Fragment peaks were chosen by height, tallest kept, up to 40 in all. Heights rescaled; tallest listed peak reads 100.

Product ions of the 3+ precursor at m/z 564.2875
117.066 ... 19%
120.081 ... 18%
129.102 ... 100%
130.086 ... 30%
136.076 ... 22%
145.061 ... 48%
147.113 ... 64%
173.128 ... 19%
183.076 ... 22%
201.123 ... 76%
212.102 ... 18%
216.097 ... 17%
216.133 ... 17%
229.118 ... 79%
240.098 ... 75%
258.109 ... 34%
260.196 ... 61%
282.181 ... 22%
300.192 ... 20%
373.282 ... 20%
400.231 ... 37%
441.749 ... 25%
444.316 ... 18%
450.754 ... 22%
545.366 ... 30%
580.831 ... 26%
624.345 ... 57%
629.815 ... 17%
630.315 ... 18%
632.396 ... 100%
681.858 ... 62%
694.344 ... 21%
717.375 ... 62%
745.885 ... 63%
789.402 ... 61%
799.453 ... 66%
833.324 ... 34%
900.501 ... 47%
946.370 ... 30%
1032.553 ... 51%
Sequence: [Acetyl]-ASGADSKGDDLSTAILK, probability 99%
Modifications: acetylation on the N-terminus | Chemical formula: C70H119N19O29 | Calculated mass: 1689.8421 Da | Precursor error: -0.8 ppm | Intensity explained: 76% | From protein: Transitional endoplasmic reticulum ATPase (VCP, Q3ZBT1) | Residues: 2-18 | Order taken from the database: G8-D10
Matched peaks: {"y1+": 147.11, "y2+": 260.20, "y3+": 373.28, "y4+": 444.32, "y5+": 545.37, "y6+": 632.40, "y10+": 1032.55, "y11++": 580.83, "y12++": 624.35, "y13++": 681.86, "y14++": 717.38, "y15++": 745.89, "y16++": 789.40, "b3+": 258.11, "b10+": 946.37, "y1-H2O+": 129.10, "y1-NH3+": 130.09, "b2-H2O+": 183.08, "b3-H2O+": 240.10, "int(SG-CO)": 117.07, "int(SG)": 145.06, "int(LS-CO)": 173.13, "int(LS)": 201.12, "int(SGA)": 216.10, "int(SK)": 216.13, "int(DL)": 229.12}

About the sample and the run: The specimen is from Bos taurus. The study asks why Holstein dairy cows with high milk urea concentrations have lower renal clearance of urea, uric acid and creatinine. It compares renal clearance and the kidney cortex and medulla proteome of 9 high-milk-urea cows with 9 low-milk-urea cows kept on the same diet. The digestion used trypsin. Note that the instrument was Q Exactive HF.